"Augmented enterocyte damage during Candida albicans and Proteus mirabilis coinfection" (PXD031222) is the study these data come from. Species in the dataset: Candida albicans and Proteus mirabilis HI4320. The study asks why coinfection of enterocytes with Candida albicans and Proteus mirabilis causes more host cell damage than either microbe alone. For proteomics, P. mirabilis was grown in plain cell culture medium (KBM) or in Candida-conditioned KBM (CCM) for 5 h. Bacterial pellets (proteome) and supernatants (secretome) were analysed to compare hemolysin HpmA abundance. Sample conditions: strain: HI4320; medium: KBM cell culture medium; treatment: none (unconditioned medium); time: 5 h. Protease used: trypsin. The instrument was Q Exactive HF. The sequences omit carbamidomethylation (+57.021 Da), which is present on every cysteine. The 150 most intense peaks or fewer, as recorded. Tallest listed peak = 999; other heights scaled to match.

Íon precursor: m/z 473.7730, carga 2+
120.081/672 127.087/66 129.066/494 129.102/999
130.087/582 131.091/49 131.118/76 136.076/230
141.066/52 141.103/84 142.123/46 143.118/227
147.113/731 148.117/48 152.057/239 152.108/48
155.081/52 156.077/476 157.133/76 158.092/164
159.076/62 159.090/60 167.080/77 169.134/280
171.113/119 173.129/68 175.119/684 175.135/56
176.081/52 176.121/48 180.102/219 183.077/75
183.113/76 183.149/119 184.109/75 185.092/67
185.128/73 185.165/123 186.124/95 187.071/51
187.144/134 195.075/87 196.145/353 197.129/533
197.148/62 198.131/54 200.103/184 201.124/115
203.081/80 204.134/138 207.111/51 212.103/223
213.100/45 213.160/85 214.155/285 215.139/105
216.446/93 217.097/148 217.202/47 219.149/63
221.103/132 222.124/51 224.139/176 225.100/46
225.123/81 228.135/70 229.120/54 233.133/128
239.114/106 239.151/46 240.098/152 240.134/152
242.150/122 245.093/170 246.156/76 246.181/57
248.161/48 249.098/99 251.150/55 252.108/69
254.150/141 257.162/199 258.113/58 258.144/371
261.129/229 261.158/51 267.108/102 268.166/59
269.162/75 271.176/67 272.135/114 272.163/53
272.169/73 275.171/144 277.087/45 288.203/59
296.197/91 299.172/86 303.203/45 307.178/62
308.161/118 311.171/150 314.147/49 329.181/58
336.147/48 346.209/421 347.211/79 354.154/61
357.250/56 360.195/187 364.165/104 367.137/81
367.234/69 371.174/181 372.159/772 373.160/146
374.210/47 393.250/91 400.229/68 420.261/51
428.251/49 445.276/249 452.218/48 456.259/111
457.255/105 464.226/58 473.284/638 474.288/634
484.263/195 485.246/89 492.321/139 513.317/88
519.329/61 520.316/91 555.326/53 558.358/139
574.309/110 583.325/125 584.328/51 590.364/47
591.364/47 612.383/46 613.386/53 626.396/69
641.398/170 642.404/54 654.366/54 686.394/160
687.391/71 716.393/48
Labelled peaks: 147.113 [y1], 275.171 [y2], 346.209 [y3], 445.276 [y4], 558.358 [y5], 242.150 [b2], 129.102 [y1-H2O], 130.087 [y1-NH3], 257.162 [y2-H2O], 258.144 [y2-NH3], 329.181 [y3-NH3], 428.251 [y4-NH3], 641.398 [y6-CH4SO], 224.139 [b2-H2O], 225.123 [b2-NH3], 371.174 [b3-H2O], 372.159 [b3-NH3], 484.263 [b4-H2O], 485.246 [b4-NH3], 583.325 [b5-H2O], 654.366 [b6-H2O], 214.155 [a2], 299.172 [int. VAQ], 360.195 [int. M(+15.99)LV], 374.210 [int. IM(+15.99)L], 131.091 [y1-NH3 M+1], 148.117 [y1 M+1], 347.211 [y3 M+1], 373.160 [b3-NH3 M+1], 584.328 [b5-H2O M+1], 642.404 [y6-CH4SO M+1]
Peptide: QIM(+15.99)LVAQK - 99%
Modified residues: oxidation on M3; Elemental formula: C41H75N11O12S; Explained intensity: 32%; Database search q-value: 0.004; Organism: Proteus mirabilis; Measured neutral mass: 945.531 Da